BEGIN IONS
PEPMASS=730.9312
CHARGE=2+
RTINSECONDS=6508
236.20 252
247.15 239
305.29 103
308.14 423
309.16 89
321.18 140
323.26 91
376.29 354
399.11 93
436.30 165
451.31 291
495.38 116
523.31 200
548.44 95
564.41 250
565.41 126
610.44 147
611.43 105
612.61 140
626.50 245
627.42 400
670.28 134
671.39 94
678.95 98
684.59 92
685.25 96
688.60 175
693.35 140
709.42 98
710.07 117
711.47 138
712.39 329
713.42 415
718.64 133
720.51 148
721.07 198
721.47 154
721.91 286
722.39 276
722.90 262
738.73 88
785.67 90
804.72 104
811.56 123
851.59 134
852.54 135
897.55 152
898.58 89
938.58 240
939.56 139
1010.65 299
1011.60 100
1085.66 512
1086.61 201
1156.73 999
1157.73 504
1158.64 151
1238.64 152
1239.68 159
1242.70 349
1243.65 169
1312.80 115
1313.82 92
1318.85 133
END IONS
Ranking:
#1 [iTRAQ8plex]-AFSTWLK[iTRAQ8plex] 0.98
Modified residues: an iTRAQ 8-plex tag on the N-terminus and an iTRAQ 8-plex tag on K7 | Chemical formula: C56[13C]14H109N15[15N]2O16 | Calculated monoisotopic mass: 1459.8649 Da | Share of listed intensity explained: 31% | Backbone bonds with an ion: 6 of 6 | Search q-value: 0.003 | Protein match: Moesin (Msn, O35763) | Measured neutral mass: 1459.848 Da
Fragment matches: [(376.29, "b1"), (451.31, "y1"), (495.38, "a2"), (523.31, "b2"), (564.41, "y2"), (565.41, "y2 13C"), (610.44, "b3"), (693.35, "b4-H2O"), (711.47, "b4"), (721.91, "p-H2O^2+"), (851.59, "y4"), (897.55, "b5"), (898.58, "b5 13C"), (938.58, "y5"), (939.56, "y5 13C"), (1010.65, "b6"), (1011.60, "b6 13C"), (1085.66, "y6"), (1086.61, "y6 13C")]

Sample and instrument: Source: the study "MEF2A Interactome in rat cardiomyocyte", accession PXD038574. Derived from Rattus norvegicus. Protease for the digest: trypsin. Measured on Orbitrap Fusion (CID). Low-resolution MS/MS; allow 0.5 m/z on fragment masses.